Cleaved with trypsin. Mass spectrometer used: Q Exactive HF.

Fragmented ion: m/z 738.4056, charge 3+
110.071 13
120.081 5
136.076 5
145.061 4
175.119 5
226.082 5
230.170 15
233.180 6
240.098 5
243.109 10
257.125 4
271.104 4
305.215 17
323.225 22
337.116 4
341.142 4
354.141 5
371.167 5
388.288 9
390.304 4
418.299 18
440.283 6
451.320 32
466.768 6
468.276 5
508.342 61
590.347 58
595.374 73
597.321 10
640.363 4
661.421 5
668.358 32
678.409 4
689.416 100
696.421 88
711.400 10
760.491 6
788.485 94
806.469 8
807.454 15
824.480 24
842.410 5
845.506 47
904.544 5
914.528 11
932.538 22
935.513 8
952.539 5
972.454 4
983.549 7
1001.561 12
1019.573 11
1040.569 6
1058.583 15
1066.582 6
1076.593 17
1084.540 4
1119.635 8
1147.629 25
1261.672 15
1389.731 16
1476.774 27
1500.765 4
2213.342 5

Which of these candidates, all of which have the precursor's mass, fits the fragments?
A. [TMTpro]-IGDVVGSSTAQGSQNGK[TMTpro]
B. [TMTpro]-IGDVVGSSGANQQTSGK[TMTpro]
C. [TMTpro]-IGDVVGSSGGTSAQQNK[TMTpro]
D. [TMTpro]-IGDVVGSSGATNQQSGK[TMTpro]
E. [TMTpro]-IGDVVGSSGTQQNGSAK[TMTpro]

The peptide is [TMTpro]-IGDVVGSSGANQQTSGK[TMTpro] (B). Count of matched b and y ions: 9 for A, 18 for B, 9 for C, 13 for D and 9 for E.

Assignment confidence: 0.99
Assignments: internal GS (145.061), internal NQ (243.109), internal QQ (257.125), whole tag (305.215), internal NQQ (371.167), a1 (390.304), b1 (418.299), y1 (451.320), y2 (508.342), b3 (590.347), y3 (595.374), a4 (661.421), y4-H2O (678.409), b4 (689.416), y4 (696.421), a5 (760.491), b5 (788.485), y5-H2O (806.469), y5-NH3 (807.454), y5 (824.480), b6 (845.506), a7 (904.544), b7-H2O (914.528), b7 (932.538), y6-NH3 (935.513), y6 (952.539), b8-H2O (1001.561), b8 (1019.573), b9-H2O (1058.583), y7 (1066.582), b9 (1076.593), a10 (1119.635), b10 (1147.629), b11 (1261.672), b12 (1389.731), b13-NH3 (1500.765)